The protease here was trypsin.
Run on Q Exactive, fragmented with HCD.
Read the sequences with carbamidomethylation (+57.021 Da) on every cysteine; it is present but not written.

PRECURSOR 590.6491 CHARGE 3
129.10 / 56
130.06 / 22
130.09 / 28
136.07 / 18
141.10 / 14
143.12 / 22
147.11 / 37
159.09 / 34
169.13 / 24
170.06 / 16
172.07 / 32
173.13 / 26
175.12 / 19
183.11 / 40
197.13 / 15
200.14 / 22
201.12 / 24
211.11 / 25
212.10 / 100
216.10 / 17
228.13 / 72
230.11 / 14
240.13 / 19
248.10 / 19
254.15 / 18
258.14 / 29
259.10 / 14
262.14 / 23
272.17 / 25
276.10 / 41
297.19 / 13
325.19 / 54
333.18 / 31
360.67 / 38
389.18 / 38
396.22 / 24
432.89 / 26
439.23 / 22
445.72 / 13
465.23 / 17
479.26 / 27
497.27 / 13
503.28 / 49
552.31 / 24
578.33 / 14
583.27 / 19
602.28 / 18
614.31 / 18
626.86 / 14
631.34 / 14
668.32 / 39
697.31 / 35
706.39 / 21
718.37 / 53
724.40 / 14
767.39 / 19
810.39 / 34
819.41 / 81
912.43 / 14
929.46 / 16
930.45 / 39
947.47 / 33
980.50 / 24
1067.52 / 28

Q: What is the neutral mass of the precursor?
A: Taking the proton mass 1.00728 off the m/z and then multiplying by 3 gives 1768.925 Da.

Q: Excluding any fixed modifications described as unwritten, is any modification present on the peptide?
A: No, there is none to report.

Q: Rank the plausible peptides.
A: INPNIATVQTSQGLADK (confidence 99%)

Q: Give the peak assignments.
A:
819.41  y8
228.13  b2
129.10  y1-18
325.19  b3
718.37  y7
503.28  y5
930.45  y9-17
147.11  y1
947.47  y9
333.18  y3
130.09  y1-17
211.11  b2-17
396.22  internal PNIA
552.31  b5
262.14  y2
200.14  a2
439.23  b4
706.39  b7-18
614.31  y6-17
465.23  y9-18^2
929.46  y9-18
724.40  b7
631.34  y6
497.27  internal PNIAT
297.19  a3